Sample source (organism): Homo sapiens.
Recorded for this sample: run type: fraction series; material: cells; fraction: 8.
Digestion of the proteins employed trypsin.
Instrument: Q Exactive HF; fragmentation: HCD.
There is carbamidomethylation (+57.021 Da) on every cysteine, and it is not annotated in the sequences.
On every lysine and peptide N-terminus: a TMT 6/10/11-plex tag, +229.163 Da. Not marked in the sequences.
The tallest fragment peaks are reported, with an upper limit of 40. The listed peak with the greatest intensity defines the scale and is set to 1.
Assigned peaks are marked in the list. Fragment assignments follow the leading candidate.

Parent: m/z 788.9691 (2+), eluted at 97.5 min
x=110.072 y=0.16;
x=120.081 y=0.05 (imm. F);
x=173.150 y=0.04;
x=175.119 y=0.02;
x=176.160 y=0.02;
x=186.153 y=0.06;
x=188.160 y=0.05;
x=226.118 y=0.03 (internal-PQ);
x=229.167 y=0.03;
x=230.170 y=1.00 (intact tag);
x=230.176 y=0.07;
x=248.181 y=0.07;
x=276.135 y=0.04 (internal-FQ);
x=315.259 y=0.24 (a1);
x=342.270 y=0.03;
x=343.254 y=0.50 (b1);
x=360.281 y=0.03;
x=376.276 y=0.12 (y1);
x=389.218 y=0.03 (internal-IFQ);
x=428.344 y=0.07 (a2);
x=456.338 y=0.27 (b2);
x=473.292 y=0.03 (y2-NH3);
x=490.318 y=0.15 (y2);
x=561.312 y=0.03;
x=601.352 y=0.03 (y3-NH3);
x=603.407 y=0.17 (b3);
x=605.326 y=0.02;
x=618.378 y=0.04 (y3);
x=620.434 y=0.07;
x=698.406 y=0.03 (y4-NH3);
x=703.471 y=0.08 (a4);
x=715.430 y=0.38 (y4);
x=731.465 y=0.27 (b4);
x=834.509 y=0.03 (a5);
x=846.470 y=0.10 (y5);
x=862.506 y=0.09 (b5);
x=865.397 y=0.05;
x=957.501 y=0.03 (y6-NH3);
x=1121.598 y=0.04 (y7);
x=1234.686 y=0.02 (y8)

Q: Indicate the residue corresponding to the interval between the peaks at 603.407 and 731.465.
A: With a residue mass of 128.059, glutamine (Q) matches the gap of 128.058.

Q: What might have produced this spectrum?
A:
#1 LIFQMPQNK, probability 99%

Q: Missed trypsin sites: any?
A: Missed sites: 0.